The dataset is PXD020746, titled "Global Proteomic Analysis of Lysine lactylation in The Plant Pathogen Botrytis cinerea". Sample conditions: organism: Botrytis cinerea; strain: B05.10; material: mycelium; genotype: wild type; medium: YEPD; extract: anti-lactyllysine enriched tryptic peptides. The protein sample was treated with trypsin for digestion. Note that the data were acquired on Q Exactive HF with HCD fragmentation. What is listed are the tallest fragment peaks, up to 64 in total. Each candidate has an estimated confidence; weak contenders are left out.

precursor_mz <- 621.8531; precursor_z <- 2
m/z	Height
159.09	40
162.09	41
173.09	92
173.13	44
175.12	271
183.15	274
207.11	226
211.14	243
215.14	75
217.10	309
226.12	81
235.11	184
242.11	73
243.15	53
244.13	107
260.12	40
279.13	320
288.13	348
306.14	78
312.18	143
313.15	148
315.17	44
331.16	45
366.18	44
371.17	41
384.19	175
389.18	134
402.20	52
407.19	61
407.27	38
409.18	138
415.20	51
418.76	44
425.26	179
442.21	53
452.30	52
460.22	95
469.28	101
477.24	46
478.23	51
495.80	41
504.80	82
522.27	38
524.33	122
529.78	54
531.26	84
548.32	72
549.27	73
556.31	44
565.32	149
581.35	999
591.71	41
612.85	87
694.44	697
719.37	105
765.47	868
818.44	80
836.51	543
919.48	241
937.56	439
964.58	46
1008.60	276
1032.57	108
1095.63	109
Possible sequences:
1) FSATAALGVIHR (99%)
PTMs: none | Calculated mass: 1241.6881 Da | Error: +2.9 ppm | Share of listed intensity explained: 74% | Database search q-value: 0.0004 | Observed mass: 1241.692 Da | Order taken from the database: none
Peak identities:
AT internal	173.09
y1	175.12
a2	207.11
b2-H2O	217.10
ATA-H2O internal	226.12
b2	235.11
SAT-H2O internal	242.11
ATA internal	244.13
SAT internal	260.12
b3-H2O	288.13
b3	306.14
y2	312.18
ATAA internal	315.17
SATA internal	331.16
b4-H2O	389.18
b4	407.19
y8++	418.76
y3	425.26
b5-H2O	460.22
y9++	469.28
b5	478.23
y10-H2O++	495.80
y10++	504.80
y4	524.33
b6-H2O	531.26
y11++	548.32
b6	549.27
y5	581.35
precursor-H2O++	612.85
y6	694.44
b8	719.37
y7	765.47
b9	818.44
y8	836.51
y9	937.56
y10	1008.60
y11	1095.63